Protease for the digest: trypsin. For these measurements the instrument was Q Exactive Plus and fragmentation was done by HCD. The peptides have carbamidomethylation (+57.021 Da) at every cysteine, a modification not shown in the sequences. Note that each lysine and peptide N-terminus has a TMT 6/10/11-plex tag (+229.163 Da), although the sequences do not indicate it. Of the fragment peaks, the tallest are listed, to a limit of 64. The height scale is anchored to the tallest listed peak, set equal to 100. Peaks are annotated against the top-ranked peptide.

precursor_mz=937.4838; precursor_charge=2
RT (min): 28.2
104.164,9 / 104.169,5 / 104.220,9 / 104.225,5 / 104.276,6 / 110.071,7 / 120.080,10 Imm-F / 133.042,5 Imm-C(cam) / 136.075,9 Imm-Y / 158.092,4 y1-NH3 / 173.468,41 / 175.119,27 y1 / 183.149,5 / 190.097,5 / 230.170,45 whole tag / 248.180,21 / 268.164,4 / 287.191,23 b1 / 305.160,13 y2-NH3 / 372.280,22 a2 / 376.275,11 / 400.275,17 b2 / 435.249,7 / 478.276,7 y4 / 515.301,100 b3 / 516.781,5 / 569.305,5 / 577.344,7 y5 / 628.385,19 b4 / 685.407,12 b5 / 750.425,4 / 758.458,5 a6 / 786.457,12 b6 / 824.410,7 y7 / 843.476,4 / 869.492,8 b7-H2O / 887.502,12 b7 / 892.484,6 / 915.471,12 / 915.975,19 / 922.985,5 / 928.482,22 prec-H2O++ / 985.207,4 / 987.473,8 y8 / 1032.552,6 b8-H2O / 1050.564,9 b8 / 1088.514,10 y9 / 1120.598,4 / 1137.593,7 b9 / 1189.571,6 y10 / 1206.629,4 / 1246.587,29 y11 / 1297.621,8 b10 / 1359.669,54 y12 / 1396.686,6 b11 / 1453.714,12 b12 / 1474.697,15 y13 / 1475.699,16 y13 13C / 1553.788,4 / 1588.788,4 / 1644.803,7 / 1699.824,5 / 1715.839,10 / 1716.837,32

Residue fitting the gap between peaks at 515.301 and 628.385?
The peaks are 113.084 apart, matching leucine or isoleucine (L/I) with residue mass 113.084.

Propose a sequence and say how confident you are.
GIDLGTTYSCVGVFR
How sure: near certain

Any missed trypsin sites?
None.

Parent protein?
Heat shock protein 70-like protein (CTHT_0007430, G0RYP6, Chaetomium thermophilum), residues 6 to 20.